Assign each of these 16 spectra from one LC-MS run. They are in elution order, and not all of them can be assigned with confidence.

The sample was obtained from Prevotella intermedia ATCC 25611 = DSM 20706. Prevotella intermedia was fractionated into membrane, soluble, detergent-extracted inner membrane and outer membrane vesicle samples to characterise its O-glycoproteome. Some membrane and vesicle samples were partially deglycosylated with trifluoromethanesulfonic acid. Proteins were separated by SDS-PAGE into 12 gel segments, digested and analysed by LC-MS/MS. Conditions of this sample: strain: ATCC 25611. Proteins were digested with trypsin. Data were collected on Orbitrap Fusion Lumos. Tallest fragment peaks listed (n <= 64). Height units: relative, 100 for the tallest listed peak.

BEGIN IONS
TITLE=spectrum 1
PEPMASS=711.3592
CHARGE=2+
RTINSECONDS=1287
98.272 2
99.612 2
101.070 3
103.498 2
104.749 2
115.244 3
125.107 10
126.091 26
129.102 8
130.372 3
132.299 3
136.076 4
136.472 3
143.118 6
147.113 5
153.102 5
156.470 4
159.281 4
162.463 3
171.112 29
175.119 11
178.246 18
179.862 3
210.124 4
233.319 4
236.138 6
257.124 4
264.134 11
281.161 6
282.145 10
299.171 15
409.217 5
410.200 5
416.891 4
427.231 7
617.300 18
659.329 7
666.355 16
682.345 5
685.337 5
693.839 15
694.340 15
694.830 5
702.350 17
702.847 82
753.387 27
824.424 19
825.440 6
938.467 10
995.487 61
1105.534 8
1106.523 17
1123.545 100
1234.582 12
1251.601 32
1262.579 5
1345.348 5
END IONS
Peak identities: 175.119 [y1 +R], 666.355 [y5], 753.387 [y6 +S], 824.424 [y7 +A], 938.467 [y8 +N], 995.487 [y9 +G], 1123.545 [y10 +Q], 1251.601 [y11 +Q], 171.112 [b1 +[+42.0106]-K], 299.171 [b2 +Q], 427.231 [b3 +Q], 1105.534 [y10-H2O], 1106.523 [y10-NH3], 1234.582 [y11-NH3], 617.300 [y11-H2O^2+], 281.161 [b2-H2O], 282.145 [b2-NH3], 409.217 [b3-H2O], 410.200 [b3-NH3], 143.118 [a1], 702.350 [prec-H2O^2+], 702.847 [prec-NH3^2+], 257.124 [QQ internal], 101.070 [Imm-Q], 136.076 [Imm-Y]
Candidate sequences: {"[+42.0106]-KQQGNASSQYLR": "fairly confident"}
Calculated mass: 1420.7059 Da; Error: -1.4 ppm; Stretches of unproven order: S8-L11

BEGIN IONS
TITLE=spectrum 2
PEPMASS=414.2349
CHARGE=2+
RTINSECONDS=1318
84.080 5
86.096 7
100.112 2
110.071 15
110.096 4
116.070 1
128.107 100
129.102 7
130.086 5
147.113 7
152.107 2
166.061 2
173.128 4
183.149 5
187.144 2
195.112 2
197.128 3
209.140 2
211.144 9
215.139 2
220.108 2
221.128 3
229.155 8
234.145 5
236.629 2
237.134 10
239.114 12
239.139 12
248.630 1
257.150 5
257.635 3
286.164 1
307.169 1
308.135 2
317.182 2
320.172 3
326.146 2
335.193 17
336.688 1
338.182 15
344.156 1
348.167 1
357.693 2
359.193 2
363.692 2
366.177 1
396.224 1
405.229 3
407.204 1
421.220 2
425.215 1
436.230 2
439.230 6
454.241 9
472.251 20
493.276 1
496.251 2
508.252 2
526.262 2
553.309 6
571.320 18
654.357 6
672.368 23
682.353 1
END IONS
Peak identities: 147.113 [y1 +K], 234.145 [y2 +S], 335.193 [y3 +T], 472.251 [y4 +H], 236.629 [y4^2+], 571.320 [y5 +V], 286.164 [y5^2+], 672.368 [y6 +T], 336.688 [y6^2+], 257.150 [b2 +[+42.0106]-LT], 493.276 [b4 +VH], 129.102 [y1-H2O], 130.086 [y1-NH3], 317.182 [y3-H2O], 454.241 [y4-H2O], 553.309 [y5-H2O], 654.357 [y6-H2O], 239.139 [b2-H2O], 128.107 [a1], 229.155 [a2], 405.229 [prec-H2O^2+], 209.140 [VH-CO internal], 237.134 [VH internal], 239.114 [HT internal], 308.135 [HTS-H2O internal], 320.172 [TVH-H2O internal], 326.146 [HTS internal], 338.182 [TVH internal], 425.215 [VHTS internal], 439.230 [TVHT internal], 84.080 [Imm-K-NH3], 86.096 [Imm-L/I], 110.071 [Imm-H]
Candidate sequences: {"[+42.0106]-LTVHTSK": "fairly confident"}
Calculated mass: 826.4549 Da; Error: +0.5 ppm; Stretches of unproven order: none

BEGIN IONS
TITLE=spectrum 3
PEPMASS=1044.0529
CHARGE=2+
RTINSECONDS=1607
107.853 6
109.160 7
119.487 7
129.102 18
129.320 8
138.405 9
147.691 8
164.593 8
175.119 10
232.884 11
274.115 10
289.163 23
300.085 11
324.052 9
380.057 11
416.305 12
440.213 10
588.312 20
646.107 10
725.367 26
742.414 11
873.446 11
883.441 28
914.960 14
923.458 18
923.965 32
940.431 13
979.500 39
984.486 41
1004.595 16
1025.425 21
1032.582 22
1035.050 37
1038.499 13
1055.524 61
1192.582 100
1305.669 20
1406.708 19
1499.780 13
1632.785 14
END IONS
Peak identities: 175.119 [y1 +R], 289.163 [y2 +N], 588.312 [y5 +GLE], 725.367 [y6 +H], 883.441 [y8 +SA], 984.486 [y9 +T], 1055.524 [y10 +A], 1192.582 [y11 +H], 1305.669 [y12 +I], 1406.708 [y13 +T], 923.458 [y18^2+], 1032.582 [b10], 1499.780 [b15], 1038.499 [y10-NH3], 914.960 [y18-NH3^2+], 1004.595 [a10], 1035.050 [prec-H2O^2+], 923.965 [y18^2+ isotope]
Candidate sequences: {"KLTLD[-18.0106]GATIHATSAHGLENR": "tentative", "KLT[-18.0106]LDGATIHATSAHGLENR": "doubtful"}
Same sequence; the site is what is uncertain.

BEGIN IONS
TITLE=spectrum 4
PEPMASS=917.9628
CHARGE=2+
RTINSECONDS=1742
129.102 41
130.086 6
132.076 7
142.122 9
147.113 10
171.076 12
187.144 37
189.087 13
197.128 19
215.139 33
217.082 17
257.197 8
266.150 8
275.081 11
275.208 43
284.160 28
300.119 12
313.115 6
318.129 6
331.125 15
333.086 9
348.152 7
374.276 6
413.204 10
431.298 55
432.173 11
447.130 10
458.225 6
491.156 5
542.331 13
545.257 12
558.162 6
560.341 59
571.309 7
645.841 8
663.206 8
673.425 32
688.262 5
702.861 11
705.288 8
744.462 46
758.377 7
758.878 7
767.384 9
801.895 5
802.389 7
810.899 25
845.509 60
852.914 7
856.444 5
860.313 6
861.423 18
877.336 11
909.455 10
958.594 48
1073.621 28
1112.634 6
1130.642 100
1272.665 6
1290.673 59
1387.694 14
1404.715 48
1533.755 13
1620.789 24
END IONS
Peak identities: 147.113 [y1 +K], 431.298 [y4 +VKG], 1130.642 [y11], 1290.673 [y13 +CG], 645.841 [y13^2+], 1404.715 [y14 +N], 702.861 [y14^2+], 1533.755 [y15 +E], 767.384 [y15^2+], 1620.789 [y16 +S], 810.899 [y16^2+], 861.423 [y17^2+ +T], 215.139 [b2 +IT], 545.257 [b5 +SEN], 705.288 [b7 +CG], 129.102 [y1-H2O], 130.086 [y1-NH3], 1112.634 [y11-H2O], 1272.665 [y13-H2O], 1387.694 [y14-NH3], 758.377 [y15-H2O^2+], 801.895 [y16-H2O^2+], 802.389 [y16-NH3^2+], 852.914 [y17-NH3^2+], 197.128 [b2-H2O], 284.160 [b3-H2O], 413.204 [b4-H2O], 688.262 [b7-NH3], 187.144 [a2], 909.455 [prec-NH3^2+], 171.076 [TS-H2O internal], 189.087 [TS internal], 217.082 [SE internal], 275.081 [NCG internal], 300.119 [TSE-H2O internal], 313.115 [SEN-H2O internal], 318.129 [TSE internal], 331.125 [SEN internal], 432.173 [TSEN internal], 758.878 [y15-H2O^2+ isotope]
Candidate sequences: {"ITSENCGDLTAIEGVKGK": "fairly confident"}
Calculated mass: 1833.9142 Da; Error: -1.7 ppm; Stretches of unproven order: C6-G7, D8-G14, V15-G17

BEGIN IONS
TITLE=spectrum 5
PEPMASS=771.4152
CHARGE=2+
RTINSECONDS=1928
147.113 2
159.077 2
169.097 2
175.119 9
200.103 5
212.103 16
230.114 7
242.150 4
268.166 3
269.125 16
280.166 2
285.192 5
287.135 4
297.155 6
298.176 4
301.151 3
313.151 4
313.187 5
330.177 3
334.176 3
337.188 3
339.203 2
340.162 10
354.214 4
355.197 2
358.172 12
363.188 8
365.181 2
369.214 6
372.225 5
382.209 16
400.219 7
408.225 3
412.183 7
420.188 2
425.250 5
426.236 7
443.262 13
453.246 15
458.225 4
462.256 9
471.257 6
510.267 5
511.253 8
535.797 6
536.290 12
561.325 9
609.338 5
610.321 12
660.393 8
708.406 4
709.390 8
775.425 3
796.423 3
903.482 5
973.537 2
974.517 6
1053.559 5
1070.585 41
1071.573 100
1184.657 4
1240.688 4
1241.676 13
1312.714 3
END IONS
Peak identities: 147.113 [y1 +K], 363.188 [y3 +SE], 462.256 [y4 +V], 561.325 [y5 +V], 660.393 [y6 +V], 775.425 [y7 +N[+0.9840]], 903.482 [y8 +Q], 974.517 [y9 +A], 1071.573 [y10 +P], 536.290 [y10^2+], 1184.657 [y11 +L], 1241.676 [y12 +G], 1312.714 [y13 +A], 159.077 [b2 +AS], 230.114 [b3 +A], 301.151 [b4 +A], 358.172 [b5 +G], 471.257 [b6 +L], 1053.559 [y10-H2O], 212.103 [b3-H2O], 340.162 [b5-H2O], 453.246 [b6-H2O], 330.177 [a5], 443.262 [a6], 169.097 [PA internal], 200.103 [AQ internal], 242.150 [AGL internal], 268.166 [GLP internal], 287.135 [SAAG internal], 297.155 [PAQ internal], 313.187 [AAGL internal], 339.203 [AGLP internal], 412.183 [PAQN[+0.9840] internal], 511.253 [PAQN[+0.9840]V internal], 610.321 [PAQN[+0.9840]VV internal]
Candidate sequences: {"ASAAGLPAQN[+0.9840]VVVSEK": "fairly confident"}
Calculated mass: 1540.8097 Da; Error: +4.0 ppm; Stretches of unproven order: A1-S2, S14-E15

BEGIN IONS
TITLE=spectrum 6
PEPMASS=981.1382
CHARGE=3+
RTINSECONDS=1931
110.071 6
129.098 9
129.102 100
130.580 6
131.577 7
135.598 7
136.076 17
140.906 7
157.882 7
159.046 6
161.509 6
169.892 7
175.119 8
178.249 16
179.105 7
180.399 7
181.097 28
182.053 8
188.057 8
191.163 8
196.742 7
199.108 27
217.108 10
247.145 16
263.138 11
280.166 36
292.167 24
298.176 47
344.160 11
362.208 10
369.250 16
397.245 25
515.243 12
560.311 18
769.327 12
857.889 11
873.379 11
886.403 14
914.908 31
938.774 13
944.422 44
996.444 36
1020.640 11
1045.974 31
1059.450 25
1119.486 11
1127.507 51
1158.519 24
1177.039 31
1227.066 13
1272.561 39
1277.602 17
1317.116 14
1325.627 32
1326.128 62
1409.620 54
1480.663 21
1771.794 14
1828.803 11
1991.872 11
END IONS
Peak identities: 175.119 [y1 +R], 131.577 [y2^2+ +S], 873.379 [y7], 944.422 [y8 +A], 1059.450 [y9 +D], 1158.519 [y10 +V], 1272.561 [y11 +N], 1409.620 [y12 +H], 1480.663 [y13 +A], 857.889 [y15^2+ +PH], 1771.794 [y16 +G], 886.403 [y16^2+], 1828.803 [y17 +G], 914.908 [y17^2+], 1991.872 [y18 +Y], 996.444 [y18^2+], 1045.974 [y19^2+ +V], 1127.507 [y20^2+ +Y], 1177.039 [y21^2+ +V], 1325.627 [y24^2+ +PTV], 292.167 [b2 +KY], 769.327 [y6-NH3], 1317.116 [y24-NH3^2+], 181.097 [PT-H2O internal], 199.108 [PT internal], 263.138 [VY internal], 280.166 [PTV-H2O internal], 298.176 [PTV internal], 362.208 [VVY internal], 397.245 [PTVV internal], 560.311 [PTVVY internal], 110.071 [Imm-H], 136.076 [Imm-Y], 1326.128 [y24^2+ isotope]
Candidate sequences: {"KYPTVVYVYGGPHAHNVDASW[+3.9949]NYGSR": "leaning"}

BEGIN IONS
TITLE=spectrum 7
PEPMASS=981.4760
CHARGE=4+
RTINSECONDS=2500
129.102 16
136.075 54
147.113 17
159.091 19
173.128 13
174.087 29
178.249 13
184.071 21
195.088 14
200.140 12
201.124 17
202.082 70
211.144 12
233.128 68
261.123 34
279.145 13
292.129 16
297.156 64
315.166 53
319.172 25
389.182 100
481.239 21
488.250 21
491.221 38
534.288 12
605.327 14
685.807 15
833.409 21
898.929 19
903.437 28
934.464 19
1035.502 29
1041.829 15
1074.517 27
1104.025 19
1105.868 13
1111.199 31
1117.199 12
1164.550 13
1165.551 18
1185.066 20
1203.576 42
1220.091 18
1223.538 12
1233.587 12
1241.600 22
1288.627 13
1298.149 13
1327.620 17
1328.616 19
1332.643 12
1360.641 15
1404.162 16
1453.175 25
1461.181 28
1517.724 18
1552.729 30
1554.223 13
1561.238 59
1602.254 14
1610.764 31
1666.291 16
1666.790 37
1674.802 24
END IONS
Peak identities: 147.113 [y1 +K], 534.288 [y5], 605.327 [y6 +A], 833.409 [y8 +NN], 934.464 [y9 +T], 1035.502 [y10 +T], 1164.550 [y11 +E], 1327.620 [y12 +Y], 1404.162 [y25^2+], 1461.181 [y26^2+ +N], 1185.066 [b21^2+], 1241.600 [b22^2+ +L], 1298.149 [b23^2+ +I], 1602.254 [b28^2+], 129.102 [y1-H2O], 136.075 [Imm-Y], 1165.551 [y11 isotope], 1328.616 [y12 isotope]
Candidate sequences: {"MN[+0.9840]NVNVTVKNTADHEVHTTVYLIYETTNNAGQTTK isolated at M+1": "tentative", "MNNVN[+0.9840]VTVKNTADHEVHTTVYLIYETTNNAGQTTK isolated at M+1": "doubtful", "MNN[+0.9840]VNVTVKNTADHEVHTTVYLIYETTNNAGQTTK isolated at M+1": "doubtful", "MNNVNVTVKN[+0.9840]TADHEVHTTVYLIYETTNNAGQTTK isolated at M+1": "doubtful"}

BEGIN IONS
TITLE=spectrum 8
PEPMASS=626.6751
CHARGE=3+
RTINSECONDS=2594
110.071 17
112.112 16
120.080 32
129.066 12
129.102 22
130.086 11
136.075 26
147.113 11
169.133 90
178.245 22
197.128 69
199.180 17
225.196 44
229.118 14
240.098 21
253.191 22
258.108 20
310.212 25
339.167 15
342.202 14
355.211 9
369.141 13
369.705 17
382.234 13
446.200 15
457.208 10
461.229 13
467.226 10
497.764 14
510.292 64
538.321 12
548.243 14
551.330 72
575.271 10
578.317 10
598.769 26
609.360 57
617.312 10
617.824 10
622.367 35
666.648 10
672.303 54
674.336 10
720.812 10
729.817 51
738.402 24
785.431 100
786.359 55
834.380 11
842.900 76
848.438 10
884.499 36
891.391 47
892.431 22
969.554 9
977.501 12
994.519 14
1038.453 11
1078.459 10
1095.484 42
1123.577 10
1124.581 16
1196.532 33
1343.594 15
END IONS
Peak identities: 147.113 [y1 +K], 355.211 [y3 +HA], 551.330 [y5 +PV], 622.367 [y6 +A], 785.431 [y7 +Y], 884.499 [y8 +V], 253.191 [b2 +[+26.0157]-LI], 382.234 [b3 +E], 510.292 [b4 +Q], 609.360 [b5 +V], 738.402 [b6 +E], 994.519 [b8 +QQ], 129.102 [y1-H2O], 130.086 [y1-NH3], 977.501 [b8-NH3], 112.112 [a1], 225.196 [a2], 110.071 [Imm-H], 136.075 [Imm-Y]
Candidate sequences: {"[+26.0157]-LIEQVEQQVYAPVHAK": "fairly confident"}
Calculated mass: 1877.0047 Da; Error: -0.7 ppm; Stretches of unproven order: L1-I2, P12-V13, H14-A15

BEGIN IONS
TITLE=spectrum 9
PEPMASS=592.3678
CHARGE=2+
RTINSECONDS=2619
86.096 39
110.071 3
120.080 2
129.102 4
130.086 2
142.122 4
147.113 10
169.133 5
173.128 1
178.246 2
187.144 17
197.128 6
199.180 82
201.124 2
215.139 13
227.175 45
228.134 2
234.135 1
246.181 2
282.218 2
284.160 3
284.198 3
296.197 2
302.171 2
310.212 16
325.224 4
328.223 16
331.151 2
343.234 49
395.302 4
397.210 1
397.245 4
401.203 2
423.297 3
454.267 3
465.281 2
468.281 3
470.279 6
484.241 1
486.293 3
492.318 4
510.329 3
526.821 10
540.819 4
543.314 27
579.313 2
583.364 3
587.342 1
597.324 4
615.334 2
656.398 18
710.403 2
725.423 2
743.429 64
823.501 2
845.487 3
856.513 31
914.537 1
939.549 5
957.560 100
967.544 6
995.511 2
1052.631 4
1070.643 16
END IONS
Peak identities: 147.113 [y1 +K], 246.181 [y2 +V], 343.234 [y3 +P], 486.293 [y4 +E[+14.0157]], 543.314 [y5 +G], 656.398 [y6 +L], 743.429 [y7 +S], 856.513 [y8 +L], 957.560 [y9 +T], 1070.643 [y10 +L], 227.175 [b2 +IL], 328.223 [b3 +T], 129.102 [y1-H2O], 130.086 [y1-NH3], 325.224 [y3-H2O], 468.281 [y4-H2O], 725.423 [y7-H2O], 939.549 [y9-H2O], 470.279 [y9-H2O^2+], 1052.631 [y10-H2O], 526.821 [y10-H2O^2+], 310.212 [b3-H2O], 423.297 [b4-H2O], 510.329 [b5-H2O], 199.180 [a2], 583.364 [prec-H2O^2+], 169.133 [PV-CO internal], 173.128 [LS-CO internal], 187.144 [LT-CO internal], 197.128 [PV internal], 201.124 [LS internal], 215.139 [LT internal], 284.160 [TLS-H2O internal], 302.171 [TLS internal], 397.210 [GE[+14.0157]PV internal], 401.203 [SLGE[+14.0157] internal], 86.096 [Imm-L/I]
Candidate sequences: {"ILTLSLGE[+14.0157]PVK": "fairly confident"}
Calculated mass: 1182.7224 Da; Error: -1.1 ppm; Stretches of unproven order: none

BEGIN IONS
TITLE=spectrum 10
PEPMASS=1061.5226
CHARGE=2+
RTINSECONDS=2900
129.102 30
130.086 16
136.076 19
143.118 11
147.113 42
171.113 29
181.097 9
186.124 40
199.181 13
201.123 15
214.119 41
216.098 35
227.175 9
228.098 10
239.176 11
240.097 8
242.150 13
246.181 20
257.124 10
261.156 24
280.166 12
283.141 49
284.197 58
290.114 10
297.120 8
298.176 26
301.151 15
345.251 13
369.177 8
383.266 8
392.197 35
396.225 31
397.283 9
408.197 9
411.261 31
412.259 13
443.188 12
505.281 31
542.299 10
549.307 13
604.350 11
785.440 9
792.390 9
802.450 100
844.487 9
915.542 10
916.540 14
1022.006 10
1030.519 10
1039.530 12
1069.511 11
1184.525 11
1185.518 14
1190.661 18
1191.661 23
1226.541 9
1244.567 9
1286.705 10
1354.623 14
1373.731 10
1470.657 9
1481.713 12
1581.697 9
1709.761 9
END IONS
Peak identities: 147.113 [y1 +K], 549.307 [y4 +AW[+31.9898]L], 792.390 [y6 +NE], 1069.511 [y8 +NY], 1184.525 [y9 +D], 1354.623 [y11 +GI], 171.113 [b2 +GI], 284.197 [b3 +L], 397.283 [b4 +L], 129.102 [y1-H2O], 130.086 [y1-NH3], 143.118 [a2], 136.076 [Imm-Y], 1185.518 [y9 isotope]
Candidate sequences: {"GILLQQDGIDNYNEAW[+31.9898]LK": "fairly confident"}
Calculated mass: 2121.0378 Da; Error: -3.4 ppm; Stretches of unproven order: G1-I2, Q5-D7, G8-I9, N11-Y12, N13-E14, A15-L17

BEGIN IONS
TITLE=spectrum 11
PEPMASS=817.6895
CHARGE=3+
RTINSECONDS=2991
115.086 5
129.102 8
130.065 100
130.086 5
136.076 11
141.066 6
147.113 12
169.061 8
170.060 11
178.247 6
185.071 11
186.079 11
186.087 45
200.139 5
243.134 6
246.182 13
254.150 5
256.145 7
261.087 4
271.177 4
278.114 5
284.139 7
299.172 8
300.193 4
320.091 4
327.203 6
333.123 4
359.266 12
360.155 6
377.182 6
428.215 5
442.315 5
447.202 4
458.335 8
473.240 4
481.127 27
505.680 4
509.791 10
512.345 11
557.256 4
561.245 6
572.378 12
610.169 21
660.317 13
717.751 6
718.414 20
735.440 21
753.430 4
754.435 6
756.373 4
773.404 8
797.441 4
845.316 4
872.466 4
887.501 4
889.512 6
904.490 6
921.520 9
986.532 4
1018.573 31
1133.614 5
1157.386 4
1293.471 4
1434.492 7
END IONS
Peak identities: 147.113 [y1 +K], 246.182 [y2 +V], 359.266 [y3 +L], 458.335 [y4 +V], 572.378 [y5 +N], 735.440 [y6 +Y], 921.520 [y7 +W], 1018.573 [y8 +P], 509.791 [y8^2+], 186.087 [b2 +AN], 299.172 [b3 +I], 481.127 [b4 +E[+52.9115]], 610.169 [b5 +E], 129.102 [y1-H2O], 130.086 [y1-NH3], 718.414 [y6-NH3], 904.490 [y7-NH3], 169.061 [b2-NH3], 271.177 [a3], 256.145 [PW-CO internal], 278.114 [YN internal], 284.139 [PW internal], 320.091 [GDM[+15.9949] internal], 327.203 [NVL internal], 377.182 [YNV internal], 447.202 [PWY internal], 561.245 [YNPW internal], 660.317 [PWYNV internal], 773.404 [PWYNVL internal], 136.076 [Imm-Y]
Candidate sequences: {"ANIEEVGAGDM[+15.9949]YNPWYNVLVK + an iron(III) ion in place of three protons (+52.911 Da) (site open)": "fairly confident"}

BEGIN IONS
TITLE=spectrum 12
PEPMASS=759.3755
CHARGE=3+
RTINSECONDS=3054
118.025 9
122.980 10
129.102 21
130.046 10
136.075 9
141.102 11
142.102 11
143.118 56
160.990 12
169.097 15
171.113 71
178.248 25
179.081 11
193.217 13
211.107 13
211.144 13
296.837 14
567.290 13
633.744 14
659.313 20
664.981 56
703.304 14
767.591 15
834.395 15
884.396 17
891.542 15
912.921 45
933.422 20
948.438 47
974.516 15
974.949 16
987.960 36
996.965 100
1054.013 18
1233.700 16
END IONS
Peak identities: 912.921 [y17^2+], 948.438 [y18^2+ +A], 996.965 [y19^2+ +P], 664.981 [y19^3+], 171.113 [b2 +AV], 129.102 [y1-H2O], 987.960 [y19-H2O^2+], 143.118 [a2], 141.102 [PA-CO internal], 169.097 [PA internal], 211.144 [LP internal], 136.075 [Imm-Y]
Candidate sequences: {"AVLPAGTYSLIDNIGESGIYGK with a calcium ion in place of two protons (+37.947 Da) (unlocalised)": "tentative"}

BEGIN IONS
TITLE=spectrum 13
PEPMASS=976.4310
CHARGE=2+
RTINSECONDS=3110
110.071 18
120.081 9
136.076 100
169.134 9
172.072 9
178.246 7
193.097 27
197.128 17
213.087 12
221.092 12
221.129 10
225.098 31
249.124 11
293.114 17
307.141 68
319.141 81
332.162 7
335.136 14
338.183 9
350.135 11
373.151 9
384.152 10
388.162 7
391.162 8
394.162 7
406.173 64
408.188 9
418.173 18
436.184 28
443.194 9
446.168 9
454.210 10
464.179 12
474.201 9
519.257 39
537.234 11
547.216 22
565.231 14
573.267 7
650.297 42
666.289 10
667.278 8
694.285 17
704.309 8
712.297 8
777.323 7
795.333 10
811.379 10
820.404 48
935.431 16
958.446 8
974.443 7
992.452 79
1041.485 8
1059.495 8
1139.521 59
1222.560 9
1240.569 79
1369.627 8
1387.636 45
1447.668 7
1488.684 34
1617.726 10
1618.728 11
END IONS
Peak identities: 319.141 [y2 +HY], 406.173 [y3 +S], 519.257 [y4 +L], 650.297 [y5 +M], 820.404 [y7 +GL], 935.431 [y8 +D], 992.452 [y9 +G], 1139.521 [y10 +F], 1240.569 [y11 +T], 1387.636 [y12 +F], 1488.684 [y13 +T], 1617.726 [y14 +E], 172.072 [b3 +GGG], 335.136 [b4 +Y], 464.179 [b5 +E], 565.231 [b6 +T], 712.297 [b7 +F], 388.162 [y3-H2O], 974.443 [y9-H2O], 1222.560 [y11-H2O], 1369.627 [y12-H2O], 446.168 [b5-H2O], 547.216 [b6-H2O], 694.285 [b7-H2O], 795.333 [b8-H2O], 307.141 [a4], 436.184 [a5], 537.234 [a6], 193.097 [GY-CO internal], 221.092 [GY internal], 221.129 [TF-CO internal], 225.098 [SH internal], 249.124 [TF internal], 293.114 [YE internal], 332.162 [MLS internal], 338.183 [LSH internal], 350.135 [GYE internal], 394.162 [YET internal], 110.071 [Imm-H], 120.081 [Imm-F], 136.076 [Imm-Y], 1618.728 [y14 isotope]
Candidate sequences: {"GGGYETFTFGDGLMLSHY": "confident"}
Calculated mass: 1950.8458 Da; Error: +0.8 ppm; Stretches of unproven order: G12-L13, H17-Y18

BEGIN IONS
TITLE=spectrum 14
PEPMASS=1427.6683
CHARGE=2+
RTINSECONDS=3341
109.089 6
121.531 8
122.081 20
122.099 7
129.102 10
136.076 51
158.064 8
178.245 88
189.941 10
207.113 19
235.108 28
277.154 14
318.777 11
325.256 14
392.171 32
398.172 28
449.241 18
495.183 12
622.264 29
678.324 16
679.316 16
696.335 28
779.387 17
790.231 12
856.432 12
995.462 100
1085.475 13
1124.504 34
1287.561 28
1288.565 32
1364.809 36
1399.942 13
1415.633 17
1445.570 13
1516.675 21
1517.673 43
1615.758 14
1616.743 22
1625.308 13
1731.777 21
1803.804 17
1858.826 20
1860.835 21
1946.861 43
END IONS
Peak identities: 392.171 [y3 +GC[+57.0215]R], 622.264 [y5 +TE], 995.462 [y8 +PYL], 1124.504 [y9 +E], 1287.561 [y10 +Y], 1415.633 [y11 +Q], 1516.675 [y12 +T], 1858.826 [y16], 235.108 [b2 +SF], 398.172 [b3 +Y], 696.335 [b6 +LNA], 678.324 [b6-H2O], 207.113 [a2], 277.154 [YL internal], 136.076 [Imm-Y], 1288.565 [y10 isotope], 1517.673 [y12 isotope]
Candidate sequences: {"SFYLNAVLSGADVTQYEPYLTEGC[+57.0215]R isolated at M+1": "doubtful", "SFYLNAVLSGADVTQ[+0.9840]YEPYLTEGC[+57.0215]R": "doubtful"}
A deamidated peptide is hard to tell from a heavier isotope of the unmodified one.

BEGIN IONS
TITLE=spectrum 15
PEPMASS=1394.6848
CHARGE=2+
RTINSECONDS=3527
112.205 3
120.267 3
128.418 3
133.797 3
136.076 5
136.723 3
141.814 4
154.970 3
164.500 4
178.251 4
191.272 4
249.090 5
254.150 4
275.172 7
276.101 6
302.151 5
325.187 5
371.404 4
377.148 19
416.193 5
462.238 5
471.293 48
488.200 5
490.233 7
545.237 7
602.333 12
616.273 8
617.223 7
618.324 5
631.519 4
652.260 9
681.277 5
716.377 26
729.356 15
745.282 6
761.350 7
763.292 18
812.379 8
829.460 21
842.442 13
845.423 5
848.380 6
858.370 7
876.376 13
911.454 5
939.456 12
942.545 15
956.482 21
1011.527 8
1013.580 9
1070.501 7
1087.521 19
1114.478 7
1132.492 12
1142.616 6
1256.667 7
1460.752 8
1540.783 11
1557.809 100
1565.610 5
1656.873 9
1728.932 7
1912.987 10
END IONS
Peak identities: 275.172 [y3 +GAK], 471.293 [y5 +PV], 602.333 [y6 +M], 716.377 [y7 +N], 829.460 [y8 +L], 942.545 [y9 +L], 1013.580 [y10 +A], 1142.616 [y11 +E], 1256.667 [y12 +N], 1460.752 [y14 +GF], 1557.809 [y15 +P], 1656.873 [y16 +V], 1912.987 [y19 +GQA], 488.200 [b5], 763.292 [b7 +M[+15.9949]Q], 876.376 [b8 +I], 1132.492 [b11 +GQA], 1540.783 [y15-NH3], 617.223 [b6-H2O], 745.282 [b7-H2O], 812.379 [b8-CH4SO], 858.370 [b8-H2O], 1114.478 [b11-H2O], 848.380 [a8], 249.090 [TM[+15.9949] internal], 254.150 [VPG internal], 276.101 [M[+15.9949]Q internal], 302.151 [PGF internal], 325.187 [AVPG internal], 377.148 [TM[+15.9949]Q internal], 416.193 [PGFN internal], 490.233 [TM[+15.9949]QI internal], 545.237 [PGFNE internal], 616.273 [PGFNEA internal]
Candidate sequences: {"N[+0.9840]DGVTM[+15.9949]QIGQAVPGFNEALLNMPVGAK": "confident"}
Calculated mass: 2787.3572 Da; Error: -0.8 ppm; Stretches of unproven order: N1-T5, M6-Q7, G9-A11, G14-F15, P23-V24, G25-K27

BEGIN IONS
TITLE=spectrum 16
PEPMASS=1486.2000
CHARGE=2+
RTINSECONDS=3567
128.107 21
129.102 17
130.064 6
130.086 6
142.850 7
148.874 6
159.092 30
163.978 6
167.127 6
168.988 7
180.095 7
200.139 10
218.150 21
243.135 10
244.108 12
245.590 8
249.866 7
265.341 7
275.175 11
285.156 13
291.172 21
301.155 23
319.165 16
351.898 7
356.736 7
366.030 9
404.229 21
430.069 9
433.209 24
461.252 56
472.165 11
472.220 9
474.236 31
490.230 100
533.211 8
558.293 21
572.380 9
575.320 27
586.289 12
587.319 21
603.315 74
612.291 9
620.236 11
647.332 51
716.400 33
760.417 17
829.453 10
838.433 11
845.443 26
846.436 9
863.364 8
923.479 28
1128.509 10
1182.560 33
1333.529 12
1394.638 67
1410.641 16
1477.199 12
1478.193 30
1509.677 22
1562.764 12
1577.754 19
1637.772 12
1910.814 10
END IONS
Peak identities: 218.150 [y2 +AK], 404.229 [y3 +W], 461.252 [y4 +G], 647.332 [y5 +W], 760.417 [y6 +L], 923.479 [y7 +Y], 1182.560 [y10 +SGD], 1394.638 [y12 +PD], 1509.677 [y13 +D], 1637.772 [y14 +K], 1128.509 [y19^2+], 319.165 [b2 +[+42.0106]-IY], 433.209 [b3 +N], 490.230 [b4 +G], 603.315 [b5 +L], 716.400 [b6 +I], 845.443 [b7 +E], 1577.754 [b13], 129.102 [y1-H2O], 130.086 [y1-NH3], 200.139 [y2-H2O], 301.155 [b2-H2O], 472.220 [b4-H2O], 586.289 [b5-NH3], 128.107 [a1], 291.172 [a2], 575.320 [a5], 1477.199 [prec-H2O^2+], 243.135 [IE internal], 244.108 [WG internal], 285.156 [NGL internal], 472.165 [PDSGD internal], 159.092 [Imm-W]
Candidate sequences: {"[+42.0106]-IYNGLIELSC[+57.0215]EKDPDSGDYLWGWAK": "fairly confident"}
Calculated mass: 2970.3746 Da; Error: +3.7 ppm; Stretches of unproven order: I1-Y2, L8-E11, P14-D15, S16-D18, A24-K25